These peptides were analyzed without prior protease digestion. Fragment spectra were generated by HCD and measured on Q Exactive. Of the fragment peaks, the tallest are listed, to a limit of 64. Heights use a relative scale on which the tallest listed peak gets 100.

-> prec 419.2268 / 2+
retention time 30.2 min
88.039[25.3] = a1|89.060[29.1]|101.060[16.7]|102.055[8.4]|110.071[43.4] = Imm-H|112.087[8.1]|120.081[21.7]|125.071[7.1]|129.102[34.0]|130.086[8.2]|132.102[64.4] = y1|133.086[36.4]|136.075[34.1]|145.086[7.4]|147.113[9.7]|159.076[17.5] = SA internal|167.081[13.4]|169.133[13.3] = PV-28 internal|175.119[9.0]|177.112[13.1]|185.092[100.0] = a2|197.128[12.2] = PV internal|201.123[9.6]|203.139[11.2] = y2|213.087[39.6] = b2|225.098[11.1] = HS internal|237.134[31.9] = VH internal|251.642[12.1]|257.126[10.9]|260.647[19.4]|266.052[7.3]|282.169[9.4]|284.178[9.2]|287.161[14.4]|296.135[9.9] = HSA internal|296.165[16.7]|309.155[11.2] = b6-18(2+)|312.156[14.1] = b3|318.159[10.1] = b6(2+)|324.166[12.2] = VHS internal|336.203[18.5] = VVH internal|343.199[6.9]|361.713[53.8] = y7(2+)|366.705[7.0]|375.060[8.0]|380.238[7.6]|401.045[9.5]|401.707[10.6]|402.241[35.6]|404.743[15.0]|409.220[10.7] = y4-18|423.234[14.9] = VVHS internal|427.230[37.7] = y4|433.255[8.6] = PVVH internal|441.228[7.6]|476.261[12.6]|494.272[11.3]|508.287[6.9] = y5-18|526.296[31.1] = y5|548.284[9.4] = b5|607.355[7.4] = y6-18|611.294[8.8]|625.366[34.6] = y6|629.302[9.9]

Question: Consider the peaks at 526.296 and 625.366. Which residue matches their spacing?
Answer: The spacing comes out at 99.070. That corresponds to valine (V), residue mass 99.068.

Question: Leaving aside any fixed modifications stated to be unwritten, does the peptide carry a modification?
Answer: Nope.

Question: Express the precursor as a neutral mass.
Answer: 836.439 Da, obtained as 2 × (m/z − 1.00728).

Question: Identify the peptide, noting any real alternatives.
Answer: DPVVHSAL - very strong

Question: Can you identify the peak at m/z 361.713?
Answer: For m/z 361.713, the assignment is y7(2+): the last 7 residues (PVVHSAL), charge 2+.

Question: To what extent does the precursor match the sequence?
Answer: Error -0.2 ppm vs. calculated m/z 419.2269.